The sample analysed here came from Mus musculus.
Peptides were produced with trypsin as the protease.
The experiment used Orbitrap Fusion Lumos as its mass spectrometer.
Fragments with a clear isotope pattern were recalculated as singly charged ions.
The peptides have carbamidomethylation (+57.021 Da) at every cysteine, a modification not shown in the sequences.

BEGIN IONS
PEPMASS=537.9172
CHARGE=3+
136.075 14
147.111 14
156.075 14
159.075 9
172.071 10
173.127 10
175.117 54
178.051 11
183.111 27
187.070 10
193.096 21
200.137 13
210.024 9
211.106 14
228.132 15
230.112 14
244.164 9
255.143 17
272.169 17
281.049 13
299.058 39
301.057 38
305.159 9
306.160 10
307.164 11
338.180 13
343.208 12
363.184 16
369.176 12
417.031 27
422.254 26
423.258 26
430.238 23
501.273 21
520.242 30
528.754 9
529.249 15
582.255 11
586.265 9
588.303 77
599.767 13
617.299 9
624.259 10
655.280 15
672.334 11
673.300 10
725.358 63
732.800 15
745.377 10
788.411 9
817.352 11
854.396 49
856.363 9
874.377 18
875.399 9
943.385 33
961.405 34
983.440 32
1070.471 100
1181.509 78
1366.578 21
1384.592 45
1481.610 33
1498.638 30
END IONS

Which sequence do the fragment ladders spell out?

Precursor: m/z 537.9172; charge: 3+; neutral mass: 1610.730 Da.

y ladder (C-terminus first), start = water + proton (19.018):
y1 175.117: +156.099 = R
y2 272.169: +97.052 = P
y3 343.208: +71.039 = A
y4 430.238: +87.030 = S
y5 501.273: +71.035 = A
y6 588.303: +87.030 = S
y7 725.358: +137.055 = H
y8 854.396: +129.038 = E
y9 983.440: +129.044 = E
y10 1070.471: +87.031 = S
y ion 1384.592: +314.121 = a gap (could be Q + W, in either order)
y ion 1498.638: +114.046 = N
From the final y ion to the full peptide (MH+): 113.10 = L/I

From these steps alone: LN{314.121}SEEHSASAPR. Leu and Ile weigh the same, so both are written L.

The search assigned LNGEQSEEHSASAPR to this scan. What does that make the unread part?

GEQ accounts for the 314.121 gap (calc. 314.123).
Total: 1610.728 Da calculated, 1610.730 Da from the precursor.

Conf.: 99%
Assigned peaks: 175.12 y1, 272.17 y2, 343.21 y3, 430.24 y4, 501.27 y5, 588.30 y6, 725.36 y7, 363.18 y7^2, 854.40 y8, 983.44 y9, 1070.47 y10, 599.77 y11^2, 1384.59 y13, 1498.64 y14, 228.13 b2, 255.14 y2-NH3, 1181.51 y11-NH3, 655.28 y12-H2O^2, 1366.58 y13-H2O, 1481.61 y14-NH3, 211.11 b2-NH3, 200.14 a2, 159.08 int(SA), 172.07 int(NG), 187.07 int(GE), 230.11 int(ASA)